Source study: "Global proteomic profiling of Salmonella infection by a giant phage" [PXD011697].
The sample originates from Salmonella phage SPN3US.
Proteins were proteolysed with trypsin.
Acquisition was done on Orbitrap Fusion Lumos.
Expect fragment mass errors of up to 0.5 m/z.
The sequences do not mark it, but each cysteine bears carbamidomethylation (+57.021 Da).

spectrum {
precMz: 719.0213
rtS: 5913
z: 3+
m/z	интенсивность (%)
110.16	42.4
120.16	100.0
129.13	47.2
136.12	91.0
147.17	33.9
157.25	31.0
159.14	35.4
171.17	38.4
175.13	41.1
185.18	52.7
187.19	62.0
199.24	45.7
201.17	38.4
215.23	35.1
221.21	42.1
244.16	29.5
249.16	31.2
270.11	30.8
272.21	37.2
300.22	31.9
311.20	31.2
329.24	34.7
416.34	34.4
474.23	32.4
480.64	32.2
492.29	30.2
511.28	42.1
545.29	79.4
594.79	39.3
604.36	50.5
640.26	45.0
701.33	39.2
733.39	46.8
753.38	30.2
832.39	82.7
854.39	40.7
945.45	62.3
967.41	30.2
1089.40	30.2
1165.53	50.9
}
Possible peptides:
- THGLHVDAEEVLTLEGFCK 99%
PTMs: only the fixed ones
Monoisotopic mass: 2154.0416 Da
Precursor error: +0.2 ppm
Matched intensity: 36%
Observed mass: 2154.042 Da
Order not shown by the fragments: T1-A8, G16-C18
Fragment annotation: {"imm H": 110.16, "imm F": 120.16, "y1-H2O": 129.13, "y1": 147.17, "b8^2+": 416.34, "b9^2+": 480.64, "y4": 511.28, "b10^2+": 545.29, "b11^2+": 594.79, "y5": 640.26, "y6": 753.38, "y7": 854.39, "y8": 967.41, "b10": 1089.40}